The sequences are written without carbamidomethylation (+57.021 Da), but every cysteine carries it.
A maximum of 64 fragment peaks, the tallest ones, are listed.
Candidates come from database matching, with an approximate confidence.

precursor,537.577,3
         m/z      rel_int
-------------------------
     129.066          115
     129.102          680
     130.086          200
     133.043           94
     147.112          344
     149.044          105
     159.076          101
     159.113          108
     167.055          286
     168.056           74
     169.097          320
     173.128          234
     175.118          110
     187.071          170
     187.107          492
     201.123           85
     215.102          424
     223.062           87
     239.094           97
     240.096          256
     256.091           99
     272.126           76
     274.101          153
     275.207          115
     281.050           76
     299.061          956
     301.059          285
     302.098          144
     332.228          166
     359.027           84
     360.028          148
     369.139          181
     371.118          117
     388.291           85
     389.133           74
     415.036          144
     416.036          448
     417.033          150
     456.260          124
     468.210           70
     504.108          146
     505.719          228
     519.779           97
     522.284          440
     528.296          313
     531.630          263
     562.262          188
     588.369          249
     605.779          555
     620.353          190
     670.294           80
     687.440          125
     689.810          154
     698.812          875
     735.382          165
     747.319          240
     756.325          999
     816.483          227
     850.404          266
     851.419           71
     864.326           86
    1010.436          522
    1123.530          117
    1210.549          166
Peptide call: VDGESLCDDCKGKK
Confidence in the match: confident, 99%
Mods: only the fixed ones | Elemental formula: C63H107N19O26S2 | Share of listed intensity explained: 57% | Protein: SUN domain-containing protein 1 (Sun1, Q9D666) | Location: 301-314 | Neutral mass: 1609.709 Da | Stretches of unproven order: C10-K11
Annotated peaks: 147.112 y(1), 275.207 y(2), 332.228 y(3), 620.353 y(5), 735.382 y(6), 850.404 y(7), 1010.436 y(8), 505.719 y(8)(2+), 1123.530 y(9), 562.262 y(9)(2+), 1210.549 y(10), 605.779 y(10)(2+), 670.294 y(11)(2+), 698.812 y(12)(2+), 756.325 y(13)(2+), 215.102 b(2), 272.126 b(3), 129.102 y(1)-18, 130.086 y(1)-17, 689.810 y(12)-18(2+), 747.319 y(13)-18(2+), 187.107 a(2), 159.076 internal-GE-28, 173.128 internal-SL-28, 187.071 internal-GE, 201.123 internal-SL, 256.091 internal-GES-18, 274.101 internal-GES, 302.098 internal-DGE, 389.133 internal-DGES, 133.043 imm. C(cam), 851.419 y(7) M+1

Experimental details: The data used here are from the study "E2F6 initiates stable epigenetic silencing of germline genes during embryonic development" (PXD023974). The sample derives from Mus musculus. Sample details: strain: E14TG2a embryonic stem cells; material: nuclear extract; genotype: control (no tagged E2F6); treatment: anti-HA immunoprecipitation. Recorded on Q Exactive Plus.